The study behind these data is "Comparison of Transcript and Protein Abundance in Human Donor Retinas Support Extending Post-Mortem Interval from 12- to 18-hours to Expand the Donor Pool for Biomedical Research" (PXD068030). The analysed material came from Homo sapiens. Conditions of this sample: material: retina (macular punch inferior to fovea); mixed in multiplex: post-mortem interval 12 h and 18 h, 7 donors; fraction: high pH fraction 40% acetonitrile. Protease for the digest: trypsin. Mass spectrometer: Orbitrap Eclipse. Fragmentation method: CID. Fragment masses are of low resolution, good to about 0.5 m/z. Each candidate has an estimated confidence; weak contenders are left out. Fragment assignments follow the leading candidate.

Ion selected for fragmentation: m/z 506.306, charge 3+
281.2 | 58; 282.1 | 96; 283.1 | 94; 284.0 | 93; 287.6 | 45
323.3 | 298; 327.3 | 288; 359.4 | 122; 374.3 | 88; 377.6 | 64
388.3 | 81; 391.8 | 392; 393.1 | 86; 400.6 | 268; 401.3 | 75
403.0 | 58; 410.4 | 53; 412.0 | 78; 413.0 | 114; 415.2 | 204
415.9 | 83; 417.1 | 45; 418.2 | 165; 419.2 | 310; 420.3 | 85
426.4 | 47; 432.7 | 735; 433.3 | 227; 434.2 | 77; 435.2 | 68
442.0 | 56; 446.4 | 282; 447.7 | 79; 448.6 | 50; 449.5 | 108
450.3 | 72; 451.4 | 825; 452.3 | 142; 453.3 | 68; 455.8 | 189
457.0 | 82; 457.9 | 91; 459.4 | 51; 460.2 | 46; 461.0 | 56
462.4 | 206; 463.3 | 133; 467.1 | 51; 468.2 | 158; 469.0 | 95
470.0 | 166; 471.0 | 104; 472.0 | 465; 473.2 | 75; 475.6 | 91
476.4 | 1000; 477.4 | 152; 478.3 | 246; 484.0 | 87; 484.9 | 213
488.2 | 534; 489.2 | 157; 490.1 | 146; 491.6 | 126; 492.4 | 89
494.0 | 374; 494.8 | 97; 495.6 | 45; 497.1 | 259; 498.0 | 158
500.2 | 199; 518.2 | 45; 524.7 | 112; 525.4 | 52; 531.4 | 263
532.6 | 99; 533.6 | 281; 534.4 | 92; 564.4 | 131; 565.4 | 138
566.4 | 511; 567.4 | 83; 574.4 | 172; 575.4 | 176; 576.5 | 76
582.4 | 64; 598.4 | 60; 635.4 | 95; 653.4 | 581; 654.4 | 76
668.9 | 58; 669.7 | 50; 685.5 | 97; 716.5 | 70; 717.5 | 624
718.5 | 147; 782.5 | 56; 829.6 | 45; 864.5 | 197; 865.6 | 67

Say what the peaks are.
ion	m/z
y1 +K(+304.21)	451.4
y2 +D	566.4
y3 +S	653.4
y5++ +WF	494.0
b2 +(+304.21)-LI	531.4
b3 +W	717.5
b4 +F	864.5
b4++	432.7
b5++ +S	476.4
y3-H2O	635.4
y4-H2O	782.5
y1 iso1	452.3
b2 iso1	532.6
y2 iso1	567.4
y3 iso1	654.4
b3 iso1	718.5
b4 iso1	865.6

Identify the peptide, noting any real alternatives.
1. (+304.21)-LIWFSDK(+304.21) - 0.99

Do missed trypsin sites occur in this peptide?
No site was missed.

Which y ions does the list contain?
y1, y2, y3 and y5.

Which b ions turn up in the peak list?
b2, b3, b4 and b5.

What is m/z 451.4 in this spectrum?
m/z 451.4 represents y1, namely the last residue (K), charge 1+.